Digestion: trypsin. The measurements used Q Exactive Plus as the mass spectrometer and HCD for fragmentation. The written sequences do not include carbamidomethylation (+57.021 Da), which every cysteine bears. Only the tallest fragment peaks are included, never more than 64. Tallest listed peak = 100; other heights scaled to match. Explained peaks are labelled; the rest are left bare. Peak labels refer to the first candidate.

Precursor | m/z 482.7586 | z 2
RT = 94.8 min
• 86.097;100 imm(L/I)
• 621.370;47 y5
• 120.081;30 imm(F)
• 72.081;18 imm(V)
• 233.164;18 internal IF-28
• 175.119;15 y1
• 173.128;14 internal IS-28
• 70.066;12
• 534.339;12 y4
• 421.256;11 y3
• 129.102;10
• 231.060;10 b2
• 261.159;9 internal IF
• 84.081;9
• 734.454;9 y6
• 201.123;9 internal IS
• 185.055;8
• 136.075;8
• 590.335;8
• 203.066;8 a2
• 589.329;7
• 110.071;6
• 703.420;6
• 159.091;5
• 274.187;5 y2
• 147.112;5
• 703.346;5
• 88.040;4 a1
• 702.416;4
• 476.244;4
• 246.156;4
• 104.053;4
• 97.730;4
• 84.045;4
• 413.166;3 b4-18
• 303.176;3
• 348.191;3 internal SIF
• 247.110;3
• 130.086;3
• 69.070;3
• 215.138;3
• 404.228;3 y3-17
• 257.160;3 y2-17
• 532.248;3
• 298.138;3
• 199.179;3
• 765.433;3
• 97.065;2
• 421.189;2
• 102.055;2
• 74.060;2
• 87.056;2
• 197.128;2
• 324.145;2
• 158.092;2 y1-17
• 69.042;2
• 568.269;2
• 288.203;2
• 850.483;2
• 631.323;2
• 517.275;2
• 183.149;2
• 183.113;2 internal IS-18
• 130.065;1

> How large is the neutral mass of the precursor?
963.503 Da [(m/z − 1.00728) × 2].

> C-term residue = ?
That is arginine (R).

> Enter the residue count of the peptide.
8 amino acid residues.

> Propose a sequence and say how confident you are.
DDISIFVR - 99%

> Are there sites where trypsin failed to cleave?
Missed sites: 0.